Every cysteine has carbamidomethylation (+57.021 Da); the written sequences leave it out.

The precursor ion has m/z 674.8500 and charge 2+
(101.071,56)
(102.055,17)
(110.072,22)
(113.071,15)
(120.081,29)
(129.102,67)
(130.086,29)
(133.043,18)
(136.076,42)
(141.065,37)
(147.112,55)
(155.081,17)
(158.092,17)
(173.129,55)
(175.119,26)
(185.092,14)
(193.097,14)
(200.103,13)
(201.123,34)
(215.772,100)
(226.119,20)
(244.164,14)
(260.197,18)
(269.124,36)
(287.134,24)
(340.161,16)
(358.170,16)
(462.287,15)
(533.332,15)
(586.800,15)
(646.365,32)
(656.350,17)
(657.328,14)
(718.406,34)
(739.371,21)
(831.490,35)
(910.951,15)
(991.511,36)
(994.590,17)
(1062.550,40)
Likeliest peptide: GTQACINAATTIK
ID confidence: 0.99
Modified residues: only the fixed ones; Elemental formula: C55H97N17O20S; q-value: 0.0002
Fragment annotation: 101.071 (imm. Q); 129.102 (y1-H2O); 130.086 (y1-NH3); 133.043 (imm. C(cam)); 141.065 (b2-H2O); 147.112 (y1); 260.197 (y2); 269.124 (b3-H2O); 287.134 (b3); 340.161 (b4-H2O); 358.170 (b4); 462.287 (y4); 533.332 (y5); 586.800 (y11-H2O 2+); 718.406 (y7); 831.490 (y8); 991.511 (y9); 1062.550 (y10)

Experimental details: Enzyme: trypsin. Instrument used: Q Exactive HF-X. Fragmentation used: HCD.